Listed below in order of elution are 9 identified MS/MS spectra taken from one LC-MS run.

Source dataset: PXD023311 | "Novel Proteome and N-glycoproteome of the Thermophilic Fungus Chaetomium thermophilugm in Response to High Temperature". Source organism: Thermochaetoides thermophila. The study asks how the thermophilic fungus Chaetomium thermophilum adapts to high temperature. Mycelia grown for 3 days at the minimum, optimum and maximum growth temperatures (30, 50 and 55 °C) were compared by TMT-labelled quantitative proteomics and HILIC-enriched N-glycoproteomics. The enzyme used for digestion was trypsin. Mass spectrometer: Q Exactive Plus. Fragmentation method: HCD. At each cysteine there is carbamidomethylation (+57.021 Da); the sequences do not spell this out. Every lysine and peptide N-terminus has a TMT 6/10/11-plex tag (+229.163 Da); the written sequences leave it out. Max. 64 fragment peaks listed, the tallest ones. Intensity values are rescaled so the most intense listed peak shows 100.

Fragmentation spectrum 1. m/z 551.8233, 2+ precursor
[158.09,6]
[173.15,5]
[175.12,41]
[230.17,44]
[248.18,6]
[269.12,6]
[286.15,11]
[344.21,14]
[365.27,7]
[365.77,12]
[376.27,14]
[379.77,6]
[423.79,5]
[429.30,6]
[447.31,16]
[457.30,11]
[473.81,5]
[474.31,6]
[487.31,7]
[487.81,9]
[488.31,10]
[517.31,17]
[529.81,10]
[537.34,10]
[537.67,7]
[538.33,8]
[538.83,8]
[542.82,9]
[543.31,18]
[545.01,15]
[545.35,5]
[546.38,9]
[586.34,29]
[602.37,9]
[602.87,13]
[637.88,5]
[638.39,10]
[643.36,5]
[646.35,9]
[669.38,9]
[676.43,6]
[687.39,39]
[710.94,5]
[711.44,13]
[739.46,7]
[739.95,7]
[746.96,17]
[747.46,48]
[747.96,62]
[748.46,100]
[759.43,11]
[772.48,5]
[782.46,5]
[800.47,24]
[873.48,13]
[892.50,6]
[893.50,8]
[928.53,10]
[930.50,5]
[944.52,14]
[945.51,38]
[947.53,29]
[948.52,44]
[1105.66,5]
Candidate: NIETLQR 0.99
Modified residues: only the fixed ones | Order taken from the database: none
Peak labels: 158.09 -> y1-NH3; 175.12 -> y1; 230.17 -> whole tag; 286.15 -> y2-NH3; 344.21 -> b1; 429.30 -> a2; 457.30 -> b2; 517.31 -> y4; 542.82 -> prec-H2O++; 543.31 -> prec-NH3++; 586.34 -> b3; 646.35 -> y5; 669.38 -> b4-H2O; 687.39 -> b4; 759.43 -> y6; 772.48 -> a5; 782.46 -> b5-H2O; 800.47 -> b5; 928.53 -> b6

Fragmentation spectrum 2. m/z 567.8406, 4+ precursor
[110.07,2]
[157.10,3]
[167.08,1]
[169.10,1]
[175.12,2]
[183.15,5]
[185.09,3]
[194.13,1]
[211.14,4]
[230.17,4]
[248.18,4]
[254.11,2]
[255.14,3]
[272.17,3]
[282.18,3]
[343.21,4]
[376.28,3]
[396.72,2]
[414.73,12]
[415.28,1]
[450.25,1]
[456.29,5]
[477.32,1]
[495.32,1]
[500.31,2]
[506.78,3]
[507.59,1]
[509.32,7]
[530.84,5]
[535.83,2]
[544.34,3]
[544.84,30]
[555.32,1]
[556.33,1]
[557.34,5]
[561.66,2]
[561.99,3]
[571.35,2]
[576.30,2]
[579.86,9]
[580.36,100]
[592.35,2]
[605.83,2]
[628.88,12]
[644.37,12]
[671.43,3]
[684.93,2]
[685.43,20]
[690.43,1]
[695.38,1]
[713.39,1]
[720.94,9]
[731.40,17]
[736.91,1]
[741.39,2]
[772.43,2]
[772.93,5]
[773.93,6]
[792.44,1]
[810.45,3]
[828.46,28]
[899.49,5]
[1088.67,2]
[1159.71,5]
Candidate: KLESTAAPIAPSSTLAPR 0.90
Modified residues: only the fixed ones | Order taken from the database: K1-E3, S4-T5
Peak labels: 157.10 -> int(PS-CO); 167.08 -> int(PS-H2O); 169.10 -> int(AP); 175.12 -> y1; 183.15 -> int(PI-CO); 185.09 -> int(PS); 211.14 -> int(PI); 230.17 -> whole tag; 255.14 -> y2-NH3; 272.17 -> y2; 282.18 -> int(API); 343.21 -> y3; 414.73 -> y8++; 415.28 -> b3++; 450.25 -> y9++; 456.29 -> y4; 500.31 -> b5-H2O++; 509.32 -> b5++; 535.83 -> b6-H2O++; 544.84 -> b6++; 555.32 -> y11++; 557.34 -> y5; 571.35 -> b7-H2O++; 580.36 -> b7++; 628.88 -> b8++; 644.37 -> y6; 685.43 -> b9++; 713.39 -> y7-H2O; 720.94 -> b10++; 731.40 -> y7; 810.45 -> y8-H2O; 828.46 -> y8; 899.49 -> y9; 1088.67 -> b6; 1159.71 -> b7

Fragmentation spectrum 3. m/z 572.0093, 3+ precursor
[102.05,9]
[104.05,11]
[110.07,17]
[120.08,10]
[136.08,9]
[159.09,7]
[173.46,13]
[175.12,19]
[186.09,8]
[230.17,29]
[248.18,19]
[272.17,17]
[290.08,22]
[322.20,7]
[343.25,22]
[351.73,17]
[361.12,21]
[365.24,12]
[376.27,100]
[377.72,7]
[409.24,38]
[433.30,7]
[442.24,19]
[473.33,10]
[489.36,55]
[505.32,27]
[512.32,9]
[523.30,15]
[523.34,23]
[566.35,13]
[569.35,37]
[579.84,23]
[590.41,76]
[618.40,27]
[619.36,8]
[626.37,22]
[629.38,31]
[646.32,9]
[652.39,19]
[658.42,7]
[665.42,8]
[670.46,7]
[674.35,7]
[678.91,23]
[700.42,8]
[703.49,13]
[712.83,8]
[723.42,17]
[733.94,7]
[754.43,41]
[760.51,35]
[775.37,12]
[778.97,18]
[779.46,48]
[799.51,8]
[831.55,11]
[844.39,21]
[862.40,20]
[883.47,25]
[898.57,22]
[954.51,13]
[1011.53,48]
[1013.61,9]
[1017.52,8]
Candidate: LPEGQEAGLTLK 0.99
Modified residues: only the fixed ones | Order taken from the database: P2-E3
Peak labels: 102.05 -> immonium E; 230.17 -> whole tag; 343.25 -> b1; 376.27 -> y1; 489.36 -> y2; 569.35 -> b3; 590.41 -> y3; 626.37 -> b4; 703.49 -> y4; 754.43 -> b5; 760.51 -> y5; 831.55 -> y6; 883.47 -> b6; 954.51 -> b7; 1011.53 -> b8

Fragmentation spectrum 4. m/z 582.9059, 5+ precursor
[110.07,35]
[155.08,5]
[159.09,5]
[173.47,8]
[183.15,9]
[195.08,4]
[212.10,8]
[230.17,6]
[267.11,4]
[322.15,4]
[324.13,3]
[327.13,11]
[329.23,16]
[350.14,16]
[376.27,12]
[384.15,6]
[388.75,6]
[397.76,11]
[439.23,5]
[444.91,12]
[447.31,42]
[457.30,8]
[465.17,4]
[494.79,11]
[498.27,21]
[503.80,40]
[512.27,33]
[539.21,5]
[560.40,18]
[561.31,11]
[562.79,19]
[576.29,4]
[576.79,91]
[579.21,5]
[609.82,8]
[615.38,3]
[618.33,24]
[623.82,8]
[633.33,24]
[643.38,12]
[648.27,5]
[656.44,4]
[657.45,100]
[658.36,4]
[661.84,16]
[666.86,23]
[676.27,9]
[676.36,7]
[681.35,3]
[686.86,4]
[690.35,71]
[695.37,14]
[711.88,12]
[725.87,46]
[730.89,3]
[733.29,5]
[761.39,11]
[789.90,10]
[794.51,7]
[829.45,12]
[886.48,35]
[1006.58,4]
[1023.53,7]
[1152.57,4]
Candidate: VGAWWGHEIGGAAGPNDPDHPIAK 0.99
Modified residues: only the fixed ones | Order taken from the database: V1-A3, P18-D19
Peak labels: 110.07 -> immonium H; 155.08 -> int(GP); 159.09 -> immonium W; 212.10 -> int(PN); 230.17 -> whole tag; 267.11 -> int(HE); 324.13 -> int(GHE); 327.13 -> int(PND); 329.23 -> y4++; 350.14 -> int(PDH); 376.27 -> y1; 384.15 -> int(GPND); 397.76 -> y5++; 444.91 -> y10+++; 447.31 -> y2; 457.30 -> b3; 465.17 -> int(DPDH); 494.79 -> y7-H2O++; 503.80 -> y7++; 512.27 -> b7++; 539.21 -> int(PNDPD); 560.40 -> y3; 561.31 -> y8++; 576.79 -> b8++; 609.82 -> y9-NH3++; 615.38 -> a4; 618.33 -> y9++; 633.33 -> b9++; 643.38 -> b4; 657.45 -> y4; 661.84 -> b10++; 666.86 -> y10++; 676.27 -> int(PNDPDH); 681.35 -> b11-H2O++; 686.86 -> y11-NH3++; 690.35 -> b11++; 695.37 -> y11++; 725.87 -> b12++; 730.89 -> y12++; 761.39 -> b13++; 789.90 -> b14++; 794.51 -> y5; 829.45 -> b5; 886.48 -> b6; 1006.58 -> y7; 1023.53 -> b7; 1152.57 -> b8

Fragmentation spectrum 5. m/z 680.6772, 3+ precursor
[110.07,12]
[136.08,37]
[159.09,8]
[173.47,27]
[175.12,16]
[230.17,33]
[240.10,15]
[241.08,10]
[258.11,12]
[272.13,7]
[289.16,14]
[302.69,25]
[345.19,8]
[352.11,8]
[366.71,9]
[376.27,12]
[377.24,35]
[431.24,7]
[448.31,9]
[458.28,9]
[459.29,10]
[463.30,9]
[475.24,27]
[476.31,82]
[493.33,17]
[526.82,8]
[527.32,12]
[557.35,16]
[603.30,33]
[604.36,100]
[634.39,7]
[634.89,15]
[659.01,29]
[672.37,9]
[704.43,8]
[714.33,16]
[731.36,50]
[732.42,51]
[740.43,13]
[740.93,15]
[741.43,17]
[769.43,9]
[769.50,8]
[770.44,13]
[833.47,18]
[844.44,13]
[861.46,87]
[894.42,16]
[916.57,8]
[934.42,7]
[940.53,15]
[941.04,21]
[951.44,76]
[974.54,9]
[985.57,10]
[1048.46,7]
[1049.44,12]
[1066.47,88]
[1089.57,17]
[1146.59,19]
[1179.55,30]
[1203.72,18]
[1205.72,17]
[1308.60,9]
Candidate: FVQQELDGYQQWNR 0.99
Modified residues: only the fixed ones | Order taken from the database: none
Peak labels: 136.08 -> immonium Y; 159.09 -> immonium W; 175.12 -> y1; 230.17 -> whole tag; 240.10 -> int(QE-H2O); 258.11 -> int(QE); 272.13 -> y2-NH3; 289.16 -> y2; 377.24 -> b1; 448.31 -> a2; 475.24 -> y3; 476.31 -> b2; 603.30 -> y4; 604.36 -> b3; 704.43 -> a4; 714.33 -> y5-NH3; 731.36 -> y5; 732.42 -> b4; 833.47 -> a5; 844.44 -> b5-NH3; 861.46 -> b5; 894.42 -> y6; 934.42 -> y7-NH3; 951.44 -> y7; 974.54 -> b6; 1048.46 -> y8-H2O; 1049.44 -> y8-NH3; 1066.47 -> y8; 1089.57 -> b7; 1146.59 -> b8; 1179.55 -> y9; 1308.60 -> y10

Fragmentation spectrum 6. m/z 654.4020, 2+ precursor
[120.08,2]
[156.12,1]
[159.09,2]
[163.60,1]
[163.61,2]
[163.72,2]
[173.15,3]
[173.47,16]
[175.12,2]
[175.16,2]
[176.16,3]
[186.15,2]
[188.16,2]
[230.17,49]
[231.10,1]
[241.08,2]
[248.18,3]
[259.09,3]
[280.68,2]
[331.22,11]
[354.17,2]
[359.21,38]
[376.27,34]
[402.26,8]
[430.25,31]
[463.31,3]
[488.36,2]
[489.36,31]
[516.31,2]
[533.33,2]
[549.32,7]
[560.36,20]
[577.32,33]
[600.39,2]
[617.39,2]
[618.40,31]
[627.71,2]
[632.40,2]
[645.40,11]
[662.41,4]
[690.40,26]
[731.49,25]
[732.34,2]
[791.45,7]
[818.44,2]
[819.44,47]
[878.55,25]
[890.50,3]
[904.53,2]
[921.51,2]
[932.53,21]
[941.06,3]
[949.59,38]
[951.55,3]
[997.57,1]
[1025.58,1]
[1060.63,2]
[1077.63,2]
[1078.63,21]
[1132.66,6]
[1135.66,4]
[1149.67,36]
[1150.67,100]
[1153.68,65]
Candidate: EAFLELK 0.99
Modified residues: only the fixed ones | Order taken from the database: none
Peak labels: 120.08 -> immonium F; 230.17 -> whole tag; 331.22 -> a1; 359.21 -> b1; 376.27 -> y1; 402.26 -> a2; 430.25 -> b2; 489.36 -> y2; 549.32 -> a3; 577.32 -> b3; 600.39 -> y3-H2O; 618.40 -> y3; 645.40 -> prec-H2O++; 662.41 -> a4; 690.40 -> b4; 731.49 -> y4; 791.45 -> a5; 819.44 -> b5; 878.55 -> y5; 904.53 -> a6; 932.53 -> b6; 949.59 -> y6

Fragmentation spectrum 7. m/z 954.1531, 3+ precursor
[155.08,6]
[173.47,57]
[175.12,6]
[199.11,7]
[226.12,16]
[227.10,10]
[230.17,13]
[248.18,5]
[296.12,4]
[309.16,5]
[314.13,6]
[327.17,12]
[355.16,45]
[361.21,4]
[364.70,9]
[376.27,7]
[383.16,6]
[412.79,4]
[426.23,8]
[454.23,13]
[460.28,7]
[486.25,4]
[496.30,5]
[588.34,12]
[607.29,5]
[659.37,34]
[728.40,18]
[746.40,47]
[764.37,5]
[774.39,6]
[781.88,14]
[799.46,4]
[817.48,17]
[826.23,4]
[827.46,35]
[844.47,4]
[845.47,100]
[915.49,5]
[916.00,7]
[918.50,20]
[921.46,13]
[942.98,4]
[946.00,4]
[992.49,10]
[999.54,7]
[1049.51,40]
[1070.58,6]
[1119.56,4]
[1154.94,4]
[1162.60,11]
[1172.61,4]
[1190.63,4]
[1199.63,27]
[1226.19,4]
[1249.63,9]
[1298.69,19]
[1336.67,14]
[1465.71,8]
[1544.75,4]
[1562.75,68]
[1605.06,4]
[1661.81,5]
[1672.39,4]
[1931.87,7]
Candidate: MVQASVPGAEVPESSLGAFDYAHLR 0.99
Modified residues: only the fixed ones | Order taken from the database: P7-G8, D20-Y21, A22-L24
Peak labels: 155.08 -> int(PG); 175.12 -> y1; 199.11 -> int(PE-CO); 226.12 -> int(PGA); 227.10 -> int(PE); 230.17 -> whole tag; 296.12 -> int(PES-H2O); 314.13 -> int(PES); 355.16 -> int(PGAE); 361.21 -> b1; 454.23 -> int(PGAEV); 460.28 -> b2; 496.30 -> y4; 588.34 -> b3; 659.37 -> b4; 728.40 -> b5-H2O; 746.40 -> b5; 774.39 -> y6; 781.88 -> y14++; 817.48 -> a6; 827.46 -> b6-H2O; 845.47 -> b6; 921.46 -> y7; 992.49 -> y8; 999.54 -> b8; 1049.51 -> y9; 1070.58 -> b9; 1162.60 -> y10; 1199.63 -> b10; 1249.63 -> y11; 1298.69 -> b11; 1336.67 -> y12; 1465.71 -> y13; 1544.75 -> y14-H2O; 1562.75 -> y14; 1661.81 -> y15

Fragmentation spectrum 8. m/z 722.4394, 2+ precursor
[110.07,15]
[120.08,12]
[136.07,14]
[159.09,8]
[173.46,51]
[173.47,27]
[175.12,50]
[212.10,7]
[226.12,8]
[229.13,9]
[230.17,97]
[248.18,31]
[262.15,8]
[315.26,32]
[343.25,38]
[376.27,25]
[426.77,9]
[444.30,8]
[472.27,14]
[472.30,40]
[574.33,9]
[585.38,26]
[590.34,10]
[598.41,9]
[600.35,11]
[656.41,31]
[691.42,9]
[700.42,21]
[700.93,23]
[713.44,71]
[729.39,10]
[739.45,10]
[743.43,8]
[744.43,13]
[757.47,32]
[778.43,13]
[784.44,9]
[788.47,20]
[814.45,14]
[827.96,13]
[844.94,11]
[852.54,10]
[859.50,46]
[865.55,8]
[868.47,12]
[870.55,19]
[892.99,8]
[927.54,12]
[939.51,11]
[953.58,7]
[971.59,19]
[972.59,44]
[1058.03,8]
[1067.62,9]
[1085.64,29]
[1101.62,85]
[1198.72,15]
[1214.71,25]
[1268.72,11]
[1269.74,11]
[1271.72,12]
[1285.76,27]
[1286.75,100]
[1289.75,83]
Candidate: IEIATLTNIAR 0.99
Modified residues: only the fixed ones | Order taken from the database: none
Peak labels: 175.12 -> y1; 229.13 -> y2-NH3; 230.17 -> whole tag; 315.26 -> a1; 343.25 -> b1; 444.30 -> a2; 472.30 -> b2; 574.33 -> y5; 585.38 -> b3; 656.41 -> b4; 713.44 -> prec-H2O++; 739.45 -> b5-H2O; 757.47 -> b5; 788.47 -> y7; 852.54 -> b6-H2O; 859.50 -> y8; 870.55 -> b6; 953.58 -> b7-H2O; 971.59 -> b7; 972.59 -> y9; 1067.62 -> b8-H2O; 1085.64 -> b8; 1101.62 -> y10; 1198.72 -> b9; 1269.74 -> b10

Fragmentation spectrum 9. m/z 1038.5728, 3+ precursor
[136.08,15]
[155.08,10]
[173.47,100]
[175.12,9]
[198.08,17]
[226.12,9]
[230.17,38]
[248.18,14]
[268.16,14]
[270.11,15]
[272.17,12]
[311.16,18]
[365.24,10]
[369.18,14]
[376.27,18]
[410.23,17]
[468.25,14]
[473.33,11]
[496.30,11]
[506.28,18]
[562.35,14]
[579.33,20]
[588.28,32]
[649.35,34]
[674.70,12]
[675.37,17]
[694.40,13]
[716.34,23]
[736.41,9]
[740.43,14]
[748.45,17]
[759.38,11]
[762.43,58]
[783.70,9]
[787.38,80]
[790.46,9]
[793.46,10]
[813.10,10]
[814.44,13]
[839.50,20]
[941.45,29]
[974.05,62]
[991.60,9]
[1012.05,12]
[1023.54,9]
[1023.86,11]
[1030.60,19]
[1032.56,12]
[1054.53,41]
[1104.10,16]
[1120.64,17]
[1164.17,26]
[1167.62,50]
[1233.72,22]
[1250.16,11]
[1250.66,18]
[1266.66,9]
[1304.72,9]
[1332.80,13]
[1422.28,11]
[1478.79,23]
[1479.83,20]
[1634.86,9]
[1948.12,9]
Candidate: GEGDQAPGILPGDVVFVIEQKPHPR 0.99
Modified residues: only the fixed ones | Order taken from the database: G1-D4, P7-G8, P11-D13, Q20-K21, P22-H23
Peak labels: 155.08 -> int(PG); 175.12 -> y1; 226.12 -> int(APG); 230.17 -> whole tag; 268.16 -> int(PGI); 270.11 -> int(PGD); 272.17 -> y2; 369.18 -> int(PGDV); 468.25 -> int(PGDVV); 496.30 -> y6++; 506.28 -> y4; 588.28 -> b4; 716.34 -> b5; 740.43 -> y10++; 759.38 -> a6; 787.38 -> b6; 839.50 -> y12++; 941.45 -> b8; 974.05 -> y15++; 991.60 -> y6; 1030.60 -> y16++; 1032.56 -> prec-H2O+++; 1054.53 -> b9; 1120.64 -> y7; 1164.17 -> y19++; 1167.62 -> b10; 1233.72 -> y8; 1304.72 -> b21++; 1332.80 -> y9; 1634.86 -> b15